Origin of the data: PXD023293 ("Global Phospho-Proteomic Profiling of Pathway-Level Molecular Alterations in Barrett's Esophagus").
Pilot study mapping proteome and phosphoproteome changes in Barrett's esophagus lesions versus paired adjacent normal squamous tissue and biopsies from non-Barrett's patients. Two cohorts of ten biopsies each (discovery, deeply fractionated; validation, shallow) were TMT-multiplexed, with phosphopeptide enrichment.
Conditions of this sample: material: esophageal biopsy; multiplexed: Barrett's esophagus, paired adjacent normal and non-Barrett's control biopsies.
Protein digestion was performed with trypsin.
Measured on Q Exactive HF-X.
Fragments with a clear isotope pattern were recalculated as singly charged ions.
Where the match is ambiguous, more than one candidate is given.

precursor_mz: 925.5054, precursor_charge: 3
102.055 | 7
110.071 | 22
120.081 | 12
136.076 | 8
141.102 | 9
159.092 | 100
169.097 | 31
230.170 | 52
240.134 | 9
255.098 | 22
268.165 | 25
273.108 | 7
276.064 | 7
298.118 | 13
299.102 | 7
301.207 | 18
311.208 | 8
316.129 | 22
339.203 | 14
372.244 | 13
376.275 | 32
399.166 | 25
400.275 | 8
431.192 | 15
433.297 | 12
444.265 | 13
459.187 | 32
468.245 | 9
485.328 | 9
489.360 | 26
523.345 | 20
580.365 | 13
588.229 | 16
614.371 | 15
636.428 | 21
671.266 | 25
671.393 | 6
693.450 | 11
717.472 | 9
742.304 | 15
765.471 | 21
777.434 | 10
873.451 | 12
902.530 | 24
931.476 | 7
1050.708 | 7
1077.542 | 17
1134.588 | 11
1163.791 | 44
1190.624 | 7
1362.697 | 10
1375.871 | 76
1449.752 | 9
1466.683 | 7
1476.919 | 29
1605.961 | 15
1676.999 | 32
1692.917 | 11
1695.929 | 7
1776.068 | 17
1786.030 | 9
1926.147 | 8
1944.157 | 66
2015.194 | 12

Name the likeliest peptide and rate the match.
(ac)-TEWETAAPAVAETPDIK(tmt)LFGK(tmt)
Confidence: secure
Competing matches: none close

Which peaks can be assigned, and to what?
376.275  y1
433.297  y2
580.365  y3
693.450  y4
1050.708  y5
1163.791  y6
1375.871  y8
1476.919  y9
1605.961  y10
1676.999  y11
1776.068  y12
1944.157  y14
2015.194  y15
273.108  b2
459.187  b3
588.229  b4
1926.147  y14-H2O
255.098  b2-H2O
671.266  b5-H2O
742.304  b6-H2O
431.192  a3
141.102  internal AP-CO
169.097  internal AP
240.134  internal AAP
268.165  internal PAV
298.118  internal EW-H2O
316.129  internal EW
339.203  internal APAV
468.245  internal PAVAE
102.055  Imm-E
120.081  Imm-F
159.092  Imm-W
230.170  whole tag

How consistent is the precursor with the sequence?
Calculation gives m/z 925.5054, hence an error of 0.0 ppm.

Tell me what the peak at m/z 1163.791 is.
The peak at m/z 1163.791 belongs to y6, i.e. the last 6 residues (IKLFGK), charge 1+.